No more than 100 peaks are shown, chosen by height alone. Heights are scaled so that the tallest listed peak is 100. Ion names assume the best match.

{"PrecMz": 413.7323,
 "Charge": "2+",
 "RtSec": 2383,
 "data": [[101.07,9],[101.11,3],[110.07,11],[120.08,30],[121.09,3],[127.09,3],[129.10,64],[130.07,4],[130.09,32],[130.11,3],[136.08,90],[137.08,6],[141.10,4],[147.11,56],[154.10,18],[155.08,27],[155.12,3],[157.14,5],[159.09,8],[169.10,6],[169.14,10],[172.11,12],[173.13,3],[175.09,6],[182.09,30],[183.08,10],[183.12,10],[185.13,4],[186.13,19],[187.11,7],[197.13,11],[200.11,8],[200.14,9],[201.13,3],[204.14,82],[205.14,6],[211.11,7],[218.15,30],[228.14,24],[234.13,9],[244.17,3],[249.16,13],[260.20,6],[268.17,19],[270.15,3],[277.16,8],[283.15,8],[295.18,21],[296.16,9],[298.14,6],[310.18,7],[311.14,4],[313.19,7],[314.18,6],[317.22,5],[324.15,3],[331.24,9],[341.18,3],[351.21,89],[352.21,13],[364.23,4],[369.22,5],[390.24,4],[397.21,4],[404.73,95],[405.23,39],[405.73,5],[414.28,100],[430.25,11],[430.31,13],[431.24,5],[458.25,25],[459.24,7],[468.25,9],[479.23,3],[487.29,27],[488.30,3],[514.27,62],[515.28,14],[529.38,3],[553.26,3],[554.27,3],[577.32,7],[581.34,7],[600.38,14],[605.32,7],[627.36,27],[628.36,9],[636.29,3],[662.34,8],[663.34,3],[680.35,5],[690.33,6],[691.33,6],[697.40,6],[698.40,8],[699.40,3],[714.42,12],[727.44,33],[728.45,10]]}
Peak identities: 147.11 = y1, 204.14 = y2, 351.21 = y3, 514.27 = y4, 627.36 = y5, 314.18 = y5^2, 698.40 = y6, 200.11 = b2, 313.19 = b3, 680.35 = b6, 129.10 = y1-H2O, 130.09 = y1-NH3, 186.13 = y2-H2O, 187.11 = y2-NH3, 182.09 = b2-H2O, 183.08 = b2-NH3, 295.18 = b3-H2O, 296.16 = b3-NH3, 458.25 = b4-H2O, 605.32 = b5-H2O, 662.34 = b6-H2O, 101.07 = a1, 172.11 = a2, 404.73 = precursor-H2O^2, 157.14 = AL-CO internal, 185.13 = AL internal, 249.16 = LY-CO internal, 277.16 = LY internal, 283.15 = YF-CO internal, 311.14 = YF internal, 101.11 = immonium K, 120.08 = immonium F, 136.08 = immonium Y, 121.09 = immonium F isotope, 130.11 = y1-H2O isotope, 137.08 = immonium Y isotope, 205.14 = y2 isotope, 352.21 = y3 isotope, 405.23 = precursor-H2O^2 isotope, 405.73 = precursor-H2O^2 2nd isotope, 515.28 = y4 isotope, 628.36 = y5 isotope, 663.34 = b6-H2O isotope, 699.40 = y6 isotope
Candidate sequences: {"QALYFGK": 0.99}
Calculated mass: 825.4385 Da
Precursor mass error: +14.0 ppm
Matched intensity: 62%
Backbone bonds with an ion: 6 of 6
Precursor neutral mass: 825.450 Da
Order taken from the database: none
Probably mixed in: LNLPSGVK (2+, m/z 414.26): 228.14 = b2, 390.24 = y4, 487.29 = y5, 600.38 = y6, 714.42 = y7

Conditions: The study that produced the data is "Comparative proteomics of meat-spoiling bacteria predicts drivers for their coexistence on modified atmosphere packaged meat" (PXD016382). The sample: material: bacterial cells; medium: meat simulation medium; time: exponential growth phase. Digestion was done with trypsin. For these measurements the instrument was Q Exactive HF-X and fragmentation was done by HCD.